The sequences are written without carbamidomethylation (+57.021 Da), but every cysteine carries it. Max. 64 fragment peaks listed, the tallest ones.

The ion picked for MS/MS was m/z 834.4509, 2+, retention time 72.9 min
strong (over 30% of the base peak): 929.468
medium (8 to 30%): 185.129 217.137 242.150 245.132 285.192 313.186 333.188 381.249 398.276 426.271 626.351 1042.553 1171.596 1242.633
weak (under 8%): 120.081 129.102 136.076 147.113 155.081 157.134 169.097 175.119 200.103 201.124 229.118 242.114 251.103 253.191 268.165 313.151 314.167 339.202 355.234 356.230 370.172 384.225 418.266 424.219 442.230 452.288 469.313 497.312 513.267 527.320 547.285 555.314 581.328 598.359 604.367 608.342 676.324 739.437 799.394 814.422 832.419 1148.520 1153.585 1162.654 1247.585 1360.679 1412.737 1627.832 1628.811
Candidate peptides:
#1 LAAGLAELPGVEVDASR (prob. 99%)
PTMs: none; Calculated monoisotopic mass: 1666.8890 Da; Cleavages seen: 12 of 16; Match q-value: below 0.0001; From protein: L-allo-threonine aldolase (MXAN_1432, Q1DCD4); Organism: Myxococcus xanthus
Interpreted peaks:
- 175.119: y1
- 333.188: y3
- 547.285: y5
- 676.324: y6
- 832.419: y8
- 929.468: y9
- 1042.553: y10
- 1171.596: y11
- 1242.633: y12
- 1412.737: y14
- 185.129: b2
- 313.186: b4
- 426.271: b5
- 497.312: b6
- 626.351: b7
- 739.437: b8
- 513.267: y10-NH3++
- 1153.585: y11-H2O
- 608.342: b7-H2O
- 157.134: a2
- 285.192: a4
- 398.276: a5
- 469.313: a6
- 598.359: a7
- 155.081: internal PG
- 200.103: internal AAG
- 201.124: internal VE-CO
- 229.118: internal VE
- 242.150: internal AGL
- 268.165: internal LPG

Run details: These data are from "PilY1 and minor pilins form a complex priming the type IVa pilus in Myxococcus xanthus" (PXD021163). The sample originates from Myxococcus xanthus DK 1622. Recorded for this sample: strain: DK1622 derivative. Proteins were cut into peptides with trypsin. The measurements were made on Q Exactive.